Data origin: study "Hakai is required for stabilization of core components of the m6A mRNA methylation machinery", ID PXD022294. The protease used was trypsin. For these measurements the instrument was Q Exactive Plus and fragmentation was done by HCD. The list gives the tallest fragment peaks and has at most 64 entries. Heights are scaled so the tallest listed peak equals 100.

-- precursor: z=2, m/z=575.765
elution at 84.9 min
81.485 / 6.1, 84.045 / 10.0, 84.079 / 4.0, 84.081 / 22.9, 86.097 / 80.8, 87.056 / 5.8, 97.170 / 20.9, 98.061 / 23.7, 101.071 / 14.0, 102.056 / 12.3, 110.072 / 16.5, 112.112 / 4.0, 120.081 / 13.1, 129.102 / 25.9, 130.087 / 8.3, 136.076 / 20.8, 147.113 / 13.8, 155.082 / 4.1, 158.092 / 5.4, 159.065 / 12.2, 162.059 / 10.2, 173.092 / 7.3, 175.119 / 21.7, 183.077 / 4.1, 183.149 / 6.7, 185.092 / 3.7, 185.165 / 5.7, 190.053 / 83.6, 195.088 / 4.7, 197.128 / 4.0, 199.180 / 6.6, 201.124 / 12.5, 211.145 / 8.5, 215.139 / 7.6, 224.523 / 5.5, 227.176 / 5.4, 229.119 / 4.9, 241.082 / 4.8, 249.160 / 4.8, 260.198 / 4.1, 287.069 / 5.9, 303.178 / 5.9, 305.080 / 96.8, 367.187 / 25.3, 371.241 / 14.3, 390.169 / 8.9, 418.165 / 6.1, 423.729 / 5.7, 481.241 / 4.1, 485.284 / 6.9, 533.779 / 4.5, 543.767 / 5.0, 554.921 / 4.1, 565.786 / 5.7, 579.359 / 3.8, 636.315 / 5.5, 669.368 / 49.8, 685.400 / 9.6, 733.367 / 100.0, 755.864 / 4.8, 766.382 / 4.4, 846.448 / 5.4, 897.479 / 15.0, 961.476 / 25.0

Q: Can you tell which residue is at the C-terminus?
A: Arginine, i.e. R.

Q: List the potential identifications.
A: (ac)-M(ox)DLPSM(ox)VQR (prob. 99%)

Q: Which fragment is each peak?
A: 175.119 = y1, 303.178 = y2, 636.315 = y5, 733.367 = y6, 367.187 = y6++, 846.448 = y7, 423.729 = y7++, 961.476 = y8, 481.241 = y8++, 190.053 = b1, 305.080 = b2, 418.165 = b3, 158.092 = y1-NH3, 485.284 = y4-CH4SO, 669.368 = y6-CH4SO, 897.479 = y8-CH4SO, 241.082 = b2-CH4SO, 287.069 = b2-H2O, 162.059 = a1, 390.169 = a3, 543.767 = precursor-CH4SO++, 183.149 = internal-LP-CO, 185.092 = internal-PS, 201.124 = internal-DL-CO, 211.145 = internal-LP, 229.119 = internal-DL, 84.045 = immonium Q-NH3, 86.097 = immonium L/I, 101.071 = immonium Q